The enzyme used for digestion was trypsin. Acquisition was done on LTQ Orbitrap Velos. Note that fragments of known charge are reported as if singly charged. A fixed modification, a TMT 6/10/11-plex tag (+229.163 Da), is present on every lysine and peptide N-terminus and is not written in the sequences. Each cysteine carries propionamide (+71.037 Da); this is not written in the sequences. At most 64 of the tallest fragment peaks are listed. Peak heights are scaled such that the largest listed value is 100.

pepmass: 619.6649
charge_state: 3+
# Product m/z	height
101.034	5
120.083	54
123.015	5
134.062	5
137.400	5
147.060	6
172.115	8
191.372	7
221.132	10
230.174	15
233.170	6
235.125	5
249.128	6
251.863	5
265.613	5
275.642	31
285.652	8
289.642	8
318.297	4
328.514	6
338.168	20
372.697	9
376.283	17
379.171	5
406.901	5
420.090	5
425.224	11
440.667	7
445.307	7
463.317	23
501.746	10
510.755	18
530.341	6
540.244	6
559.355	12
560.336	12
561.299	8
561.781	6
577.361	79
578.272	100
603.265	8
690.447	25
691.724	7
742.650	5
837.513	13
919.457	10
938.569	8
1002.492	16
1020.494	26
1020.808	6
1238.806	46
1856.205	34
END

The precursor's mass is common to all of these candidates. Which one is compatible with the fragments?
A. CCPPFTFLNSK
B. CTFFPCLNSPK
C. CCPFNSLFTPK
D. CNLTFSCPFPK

CCPPFTFLNSK, candidate A.

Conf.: near certain
Interpreted peaks:
imm F: 120.083
int FT-CO: 221.132
intact tag: 230.174
int FT: 249.128
y1+: 376.283
y2-H2O+: 445.307
y2+: 463.317
y3-H2O+: 559.355
y3-NH3+: 560.336
y3+: 577.361
b2+: 578.272
y4+: 690.447
y5+: 837.513
b5+: 919.457
y6+: 938.569
b6-H2O+: 1002.492
b6+: 1020.494